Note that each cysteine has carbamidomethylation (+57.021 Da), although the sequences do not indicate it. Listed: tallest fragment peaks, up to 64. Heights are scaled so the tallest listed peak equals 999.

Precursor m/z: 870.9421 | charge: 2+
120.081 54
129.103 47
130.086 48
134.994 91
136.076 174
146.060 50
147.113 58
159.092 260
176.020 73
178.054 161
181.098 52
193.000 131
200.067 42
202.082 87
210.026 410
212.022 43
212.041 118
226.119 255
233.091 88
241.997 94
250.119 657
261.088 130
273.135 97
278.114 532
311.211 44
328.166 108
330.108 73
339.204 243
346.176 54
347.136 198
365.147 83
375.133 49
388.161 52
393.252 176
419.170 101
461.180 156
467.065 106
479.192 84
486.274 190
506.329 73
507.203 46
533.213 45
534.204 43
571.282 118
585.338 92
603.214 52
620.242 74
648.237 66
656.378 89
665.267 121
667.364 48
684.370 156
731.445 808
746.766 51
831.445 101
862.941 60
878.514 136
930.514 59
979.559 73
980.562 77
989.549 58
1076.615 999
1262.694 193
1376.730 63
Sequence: NYSNWPTFPQIFVK
How sure: 0.99
Elemental formula: C85H117N19O21; Share of listed intensity explained: 71%; Order not shown by the fragments: N1-Y2, P9-Q10, F12-V13
Assignments:
ion	m/z
F immonium	120.08
y1-H2O	129.10
y1-NH3	130.09
Y immonium	136.08
y1	147.11
W immonium	159.09
internal SN	202.08
internal PQ	226.12
a2	250.12
b2-NH3	261.09
b2	278.11
internal PTF-H2O	328.17
internal PQI	339.20
internal PTF	346.18
b3-H2O	347.14
b3	365.15
internal SNW	388.16
y3	393.25
b4-H2O	461.18
b4	479.19
internal FPQI	486.27
y4	506.33
internal PQIFV	585.34
b5-NH3	648.24
b5	665.27
internal PTFPQI	684.37
y6	731.45
y7	878.51
y8	979.56
y8 isotope	980.56
y9	1076.62
y10	1262.69
y11	1376.73

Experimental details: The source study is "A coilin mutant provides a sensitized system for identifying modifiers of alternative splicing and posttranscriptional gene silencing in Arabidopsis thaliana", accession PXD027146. Biological source: Arabidopsis thaliana. Sample details: strain: Col-0; material: seedlings; time: 2 weeks old. Digestion enzyme: trypsin. MS/MS on Q Exactive, fragmentation by HCD.